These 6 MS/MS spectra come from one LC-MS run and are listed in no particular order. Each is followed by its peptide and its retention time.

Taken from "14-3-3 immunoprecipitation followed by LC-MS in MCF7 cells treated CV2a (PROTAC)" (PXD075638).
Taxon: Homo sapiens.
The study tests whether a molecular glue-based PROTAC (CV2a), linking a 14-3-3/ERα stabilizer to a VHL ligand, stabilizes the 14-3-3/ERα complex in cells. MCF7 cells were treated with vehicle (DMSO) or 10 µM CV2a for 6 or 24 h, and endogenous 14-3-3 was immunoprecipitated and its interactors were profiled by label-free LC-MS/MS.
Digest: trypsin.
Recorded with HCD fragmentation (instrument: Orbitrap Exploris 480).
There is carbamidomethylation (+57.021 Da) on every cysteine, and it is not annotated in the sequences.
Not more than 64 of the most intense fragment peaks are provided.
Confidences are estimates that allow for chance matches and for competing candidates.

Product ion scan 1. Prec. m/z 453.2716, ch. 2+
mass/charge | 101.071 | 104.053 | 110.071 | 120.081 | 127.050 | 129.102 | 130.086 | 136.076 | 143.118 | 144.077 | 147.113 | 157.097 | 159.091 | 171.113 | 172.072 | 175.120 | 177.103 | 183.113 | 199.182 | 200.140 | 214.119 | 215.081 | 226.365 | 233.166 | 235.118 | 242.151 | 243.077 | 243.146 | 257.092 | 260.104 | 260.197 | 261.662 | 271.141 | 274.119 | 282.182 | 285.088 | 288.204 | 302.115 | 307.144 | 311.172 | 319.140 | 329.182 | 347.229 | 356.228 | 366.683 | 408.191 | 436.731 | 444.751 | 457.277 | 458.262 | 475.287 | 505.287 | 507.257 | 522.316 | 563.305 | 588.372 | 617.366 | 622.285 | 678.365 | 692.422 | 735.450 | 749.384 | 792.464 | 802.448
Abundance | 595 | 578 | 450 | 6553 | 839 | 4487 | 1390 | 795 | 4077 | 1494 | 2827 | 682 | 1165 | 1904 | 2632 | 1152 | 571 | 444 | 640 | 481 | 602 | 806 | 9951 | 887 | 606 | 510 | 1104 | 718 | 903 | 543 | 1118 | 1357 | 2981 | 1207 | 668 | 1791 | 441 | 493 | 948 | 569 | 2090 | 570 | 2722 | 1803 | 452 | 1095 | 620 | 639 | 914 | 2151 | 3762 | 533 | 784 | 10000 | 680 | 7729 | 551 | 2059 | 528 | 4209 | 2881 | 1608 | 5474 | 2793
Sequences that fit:
* GGVGIPHIR (near certain)
Ions assigned: 175.120 -> y1 | 288.204 -> y2 | 522.316 -> y4 | 261.662 -> y4^2+ | 692.422 -> y6 | 214.119 -> b3 | 271.141 -> b4 | 505.287 -> y4-17 | 243.146 -> a4 | 110.071 -> Imm-H
RT: 39.5 min

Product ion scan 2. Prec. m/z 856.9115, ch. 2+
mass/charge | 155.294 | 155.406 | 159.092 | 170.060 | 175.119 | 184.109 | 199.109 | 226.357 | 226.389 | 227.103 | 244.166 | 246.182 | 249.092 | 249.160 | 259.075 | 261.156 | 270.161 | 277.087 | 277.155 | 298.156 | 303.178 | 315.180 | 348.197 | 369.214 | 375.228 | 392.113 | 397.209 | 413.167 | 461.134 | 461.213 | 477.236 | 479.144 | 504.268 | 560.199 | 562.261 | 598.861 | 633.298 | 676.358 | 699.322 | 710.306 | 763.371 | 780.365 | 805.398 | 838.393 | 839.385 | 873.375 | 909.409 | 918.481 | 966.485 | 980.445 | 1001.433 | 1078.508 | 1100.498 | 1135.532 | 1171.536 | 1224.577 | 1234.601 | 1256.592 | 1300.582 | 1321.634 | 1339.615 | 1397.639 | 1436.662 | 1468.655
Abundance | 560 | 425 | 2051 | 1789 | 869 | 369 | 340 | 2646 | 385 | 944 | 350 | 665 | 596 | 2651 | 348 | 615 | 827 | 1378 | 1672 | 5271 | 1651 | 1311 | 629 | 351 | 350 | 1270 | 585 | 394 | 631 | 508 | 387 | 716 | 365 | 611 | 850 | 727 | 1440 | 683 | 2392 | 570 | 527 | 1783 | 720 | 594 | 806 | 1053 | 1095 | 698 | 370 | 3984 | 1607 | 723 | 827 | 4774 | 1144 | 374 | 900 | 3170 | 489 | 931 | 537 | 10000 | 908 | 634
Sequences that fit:
* YHRYLAEFATGNDR (near certain)
Ions assigned: 175.119 -> y1 | 461.213 -> y4 | 562.261 -> y5 | 633.298 -> y6 | 780.365 -> y7 | 909.409 -> y8 | 980.445 -> y9 | 1256.592 -> y11 | 1234.601 -> b10-18
RT: 38.9 min

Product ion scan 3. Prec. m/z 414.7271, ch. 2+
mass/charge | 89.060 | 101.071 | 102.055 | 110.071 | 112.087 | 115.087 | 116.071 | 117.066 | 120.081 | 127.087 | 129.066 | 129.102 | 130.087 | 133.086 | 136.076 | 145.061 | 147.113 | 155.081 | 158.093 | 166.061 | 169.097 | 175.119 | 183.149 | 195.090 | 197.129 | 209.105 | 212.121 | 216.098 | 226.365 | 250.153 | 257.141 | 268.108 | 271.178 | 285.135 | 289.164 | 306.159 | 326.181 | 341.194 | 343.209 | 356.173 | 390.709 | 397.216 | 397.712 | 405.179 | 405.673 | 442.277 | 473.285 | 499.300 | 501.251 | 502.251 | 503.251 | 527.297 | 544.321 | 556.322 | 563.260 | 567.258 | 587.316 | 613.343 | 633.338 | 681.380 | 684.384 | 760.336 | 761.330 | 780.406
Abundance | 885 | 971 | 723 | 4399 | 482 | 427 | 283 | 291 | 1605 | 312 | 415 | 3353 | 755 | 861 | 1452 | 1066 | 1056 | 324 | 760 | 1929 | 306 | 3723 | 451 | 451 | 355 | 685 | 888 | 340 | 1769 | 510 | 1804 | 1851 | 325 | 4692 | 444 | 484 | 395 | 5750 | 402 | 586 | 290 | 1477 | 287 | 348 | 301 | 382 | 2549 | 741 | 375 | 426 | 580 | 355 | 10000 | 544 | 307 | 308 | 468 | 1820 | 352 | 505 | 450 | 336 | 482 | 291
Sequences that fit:
* FHAGQLR (very likely)
Ions assigned: 175.119 -> y1 | 473.285 -> y4 | 544.321 -> y5 | 681.380 -> y6 | 341.194 -> y6^2+ | 285.135 -> b2 | 356.173 -> b3 | 158.093 -> y1-17 | 271.178 -> y2-17 | 527.297 -> y5-17 | 257.141 -> a2 | 129.066 -> internal-AG | 209.105 -> internal-HA | 101.071 -> Imm-Q | 110.071 -> Imm-H | 112.087 -> Imm-R-17 | 120.081 -> Imm-F
RT: 14.2 min

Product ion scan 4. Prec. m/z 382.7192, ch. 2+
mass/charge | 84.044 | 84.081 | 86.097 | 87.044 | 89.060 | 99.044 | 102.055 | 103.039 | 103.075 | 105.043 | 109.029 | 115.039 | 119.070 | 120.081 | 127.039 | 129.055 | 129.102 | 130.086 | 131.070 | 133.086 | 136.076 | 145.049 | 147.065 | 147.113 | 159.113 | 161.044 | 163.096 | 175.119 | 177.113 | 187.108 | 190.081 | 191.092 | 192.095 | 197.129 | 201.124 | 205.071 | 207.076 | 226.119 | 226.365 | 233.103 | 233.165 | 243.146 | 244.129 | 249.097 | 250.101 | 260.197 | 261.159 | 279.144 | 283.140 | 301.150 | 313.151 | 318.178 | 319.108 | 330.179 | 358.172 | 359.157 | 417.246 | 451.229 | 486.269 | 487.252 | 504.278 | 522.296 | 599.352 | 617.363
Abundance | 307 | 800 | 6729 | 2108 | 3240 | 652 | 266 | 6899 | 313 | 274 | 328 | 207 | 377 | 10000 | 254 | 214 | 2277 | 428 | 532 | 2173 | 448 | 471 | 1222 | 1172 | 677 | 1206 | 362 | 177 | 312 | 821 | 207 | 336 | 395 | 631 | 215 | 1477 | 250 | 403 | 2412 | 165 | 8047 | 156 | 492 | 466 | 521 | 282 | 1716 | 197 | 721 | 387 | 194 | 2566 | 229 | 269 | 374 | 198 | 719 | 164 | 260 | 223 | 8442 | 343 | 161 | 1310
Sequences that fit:
* FISVGNK (near certain)
Ions assigned: 147.113 -> y1 | 318.178 -> y3 | 417.246 -> y4 | 617.363 -> y6 | 261.159 -> b2 | 504.278 -> b5 | 129.102 -> y1-18 | 130.086 -> y1-17 | 244.129 -> y2-17 | 301.150 -> y3-17 | 487.252 -> y5-17 | 599.352 -> y6-18 | 243.146 -> b2-18 | 330.179 -> b3-18 | 486.269 -> b5-18 | 233.165 -> a2 | 159.113 -> internal-SV-28 | 187.108 -> internal-SV | 201.124 -> internal-IS | 358.172 -> internal-SVGN | 84.081 -> Imm-K-17 | 86.097 -> Imm-L/I | 120.081 -> Imm-F
RT: 44.5 min

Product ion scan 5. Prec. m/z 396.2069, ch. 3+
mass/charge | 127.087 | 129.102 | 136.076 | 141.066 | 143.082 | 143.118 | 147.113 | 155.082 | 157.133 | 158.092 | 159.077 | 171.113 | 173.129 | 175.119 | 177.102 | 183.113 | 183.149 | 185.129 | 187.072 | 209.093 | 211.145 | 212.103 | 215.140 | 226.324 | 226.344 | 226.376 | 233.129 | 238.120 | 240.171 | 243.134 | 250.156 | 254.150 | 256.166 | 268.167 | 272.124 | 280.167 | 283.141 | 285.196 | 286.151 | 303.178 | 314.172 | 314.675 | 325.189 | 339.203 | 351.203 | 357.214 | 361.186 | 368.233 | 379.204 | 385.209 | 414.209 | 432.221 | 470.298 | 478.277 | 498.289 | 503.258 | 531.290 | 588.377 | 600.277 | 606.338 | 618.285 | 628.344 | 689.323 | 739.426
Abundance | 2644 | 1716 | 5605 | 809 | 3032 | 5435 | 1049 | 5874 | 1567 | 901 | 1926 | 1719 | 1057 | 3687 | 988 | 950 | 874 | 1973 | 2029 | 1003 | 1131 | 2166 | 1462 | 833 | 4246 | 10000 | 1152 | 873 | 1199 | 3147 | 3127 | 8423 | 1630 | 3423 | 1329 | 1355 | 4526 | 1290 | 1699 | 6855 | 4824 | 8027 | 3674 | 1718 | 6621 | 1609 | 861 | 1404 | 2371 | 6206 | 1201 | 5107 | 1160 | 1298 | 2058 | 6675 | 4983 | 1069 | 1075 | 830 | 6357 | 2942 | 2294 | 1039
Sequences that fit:
* LEAAIADAEQR (near certain)
Ions assigned: 175.119 -> y1 | 303.178 -> y2 | 432.221 -> y3 | 503.258 -> y4 | 618.285 -> y5 | 689.323 -> y6 | 243.134 -> b2 | 314.172 -> b3 | 385.209 -> b4 | 498.289 -> b5 | 158.092 -> y1-17 | 286.151 -> y2-17 | 414.209 -> y3-18 | 600.277 -> y5-18 | 215.140 -> a2 | 357.214 -> a4 | 470.298 -> a5 | 256.166 -> internal-AAI | 272.124 -> internal-EAA
RT: 50.0 min

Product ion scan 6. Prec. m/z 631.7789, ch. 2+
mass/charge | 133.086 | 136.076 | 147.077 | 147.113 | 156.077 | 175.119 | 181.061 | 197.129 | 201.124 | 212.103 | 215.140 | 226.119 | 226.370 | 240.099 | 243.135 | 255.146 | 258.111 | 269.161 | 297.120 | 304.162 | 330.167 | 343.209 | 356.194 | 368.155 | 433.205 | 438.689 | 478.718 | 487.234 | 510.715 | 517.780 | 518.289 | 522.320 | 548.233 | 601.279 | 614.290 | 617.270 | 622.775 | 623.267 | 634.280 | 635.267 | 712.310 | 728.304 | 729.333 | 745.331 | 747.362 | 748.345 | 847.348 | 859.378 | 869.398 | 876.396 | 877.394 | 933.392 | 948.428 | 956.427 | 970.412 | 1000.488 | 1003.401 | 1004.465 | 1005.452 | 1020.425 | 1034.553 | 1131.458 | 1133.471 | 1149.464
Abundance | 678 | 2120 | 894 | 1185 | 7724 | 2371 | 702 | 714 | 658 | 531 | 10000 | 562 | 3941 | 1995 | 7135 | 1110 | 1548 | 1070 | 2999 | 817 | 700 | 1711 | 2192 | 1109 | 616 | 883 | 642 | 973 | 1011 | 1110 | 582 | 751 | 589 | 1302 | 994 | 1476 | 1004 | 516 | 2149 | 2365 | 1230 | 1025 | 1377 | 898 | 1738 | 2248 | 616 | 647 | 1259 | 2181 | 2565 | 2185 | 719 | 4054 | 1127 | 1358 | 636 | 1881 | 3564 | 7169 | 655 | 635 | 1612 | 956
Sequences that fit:
* LESGM[Oxidation]QNMSIH (very likely)
Ions assigned: 156.077 -> y1 | 269.161 -> y2 | 356.194 -> y3 | 487.234 -> y4 | 601.279 -> y5 | 729.333 -> y6 | 438.689 -> y7^2+ | 933.392 -> y8 | 1020.425 -> y9 | 510.715 -> y9^2+ | 1149.464 -> y10 | 243.135 -> b2 | 330.167 -> b3 | 712.310 -> y6-17 | 869.398 -> y8-64 | 956.427 -> y9-64 | 1003.401 -> y9-17 | 478.718 -> y9-64^2+ | 1131.458 -> y10-18 | 215.140 -> a2 | 622.775 -> precursor-18^2+ | 623.267 -> precursor-17^2+ | 201.124 -> internal-SI
RT: 25.2 min